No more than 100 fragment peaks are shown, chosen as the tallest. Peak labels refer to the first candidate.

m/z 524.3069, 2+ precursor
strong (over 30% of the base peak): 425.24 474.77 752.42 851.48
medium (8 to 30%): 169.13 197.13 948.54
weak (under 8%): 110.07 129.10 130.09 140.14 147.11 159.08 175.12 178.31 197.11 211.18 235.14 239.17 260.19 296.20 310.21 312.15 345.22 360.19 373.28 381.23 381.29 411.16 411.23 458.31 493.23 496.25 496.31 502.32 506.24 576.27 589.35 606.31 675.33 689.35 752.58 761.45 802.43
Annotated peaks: 147.11 (y1); 260.19 (y2); 373.28 (y3); 502.32 (y4); 589.35 (y5); 752.42 (y6); 851.48 (y7); 948.54 (y8); 474.77 (y8 2+); 197.13 (b2); 296.20 (b3); 675.33 (b6); 129.10 (y1-H2O); 130.09 (y1-NH3); 169.13 (a2); 360.19 (internal PVY); 493.23 (internal YSEL); 576.27 (internal PVYSE); 689.35 (internal PVYSEL)
Rank 1: VPVYSELLK [99%]
Formula: C50H82N10O14
Precursor error: -1.9 ppm
Intensity explained: 78%
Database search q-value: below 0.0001
Measured neutral mass: 1046.599 Da

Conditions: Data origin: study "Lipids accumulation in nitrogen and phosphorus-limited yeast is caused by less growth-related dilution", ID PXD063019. Organisms in this study: Yarrowia lipolytica and Rhodotorula toruloides. Conditions of this sample: strain: IFO0880; material: cells; method: label-free data-dependent acquisition, Orbitrap Fusion Lumos. Proteins were proteolysed with trypsin. Fragmentation | HCD.